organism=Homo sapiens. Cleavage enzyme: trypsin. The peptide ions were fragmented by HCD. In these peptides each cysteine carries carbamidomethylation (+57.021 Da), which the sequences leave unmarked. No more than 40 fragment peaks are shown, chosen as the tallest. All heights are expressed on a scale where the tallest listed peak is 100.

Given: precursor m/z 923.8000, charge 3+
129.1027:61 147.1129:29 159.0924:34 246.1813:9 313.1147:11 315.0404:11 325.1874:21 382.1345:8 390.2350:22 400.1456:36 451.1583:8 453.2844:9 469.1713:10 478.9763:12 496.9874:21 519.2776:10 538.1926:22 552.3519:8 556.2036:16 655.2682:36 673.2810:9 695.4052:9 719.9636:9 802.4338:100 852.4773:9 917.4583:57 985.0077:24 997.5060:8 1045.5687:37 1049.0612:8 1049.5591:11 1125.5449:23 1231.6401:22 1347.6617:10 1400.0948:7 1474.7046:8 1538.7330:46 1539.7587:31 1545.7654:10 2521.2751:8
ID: [Gln->pyro-Glu]-QNSSSSVKPVQVAGADWKDPSVEGSVK
How sure: secure
Modifications: cyclisation to pyroglutamate on the N-terminus
Chemical formula: C119H189N33O43
Monoisotopic mass: 2768.3617 Da
Precursor error: +5.9 ppm
Matched intensity: 80%
Bonds covered: 16 of 26
Source protein: Apoptosis-stimulating of p53 protein 1 (PPP1R13B, Q96KQ4)
Protein positions: 394-420
Measured neutral mass: 2768.378 Da
Order not fixed by the main ion series: Q1-S3, S5-V7, P9-V10, G14-D16, P20-V22, G24-S25
Peaks accounted for:
129.1027 61 y(1)-H2O
147.1129 29 y(1)
159.0924 34 imm W
246.1813 9 y(2)
313.1147 11 b(3)
315.0404 11 ?
325.1874 21 internal-PVQ
382.1345 8 b(4)-H2O
390.2350 22 y(4)
400.1456 36 b(4)
451.1583 8 ?
453.2844 9 internal-KPVQ
469.1713 10 b(5)-H2O
478.9763 12 ?
496.9874 21 ?
519.2776 10 y(5)
538.1926 22 ?
552.3519 8 ?
556.2036 16 b(6)-H2O
655.2682 36 b(7)-H2O
673.2810 9 b(7)
695.4052 9 ?
719.9636 9 ?
802.4338 100 y(8)
852.4773 9 ?
917.4583 57 y(9)
985.0077 24 y(19)^2
997.5060 8 b(10)
1045.5687 37 y(10)
1049.0612 8 y(20)^2
1049.5591 11 y(20)^2 iso1
1125.5449 23 b(11)
1231.6401 22 y(11)
1347.6617 10 ?
1400.0948 7 ?
1474.7046 8 y(14)
1538.7330 46 b(16)
1539.7587 31 ?
1545.7654 10 y(15)
2521.2751 8 ?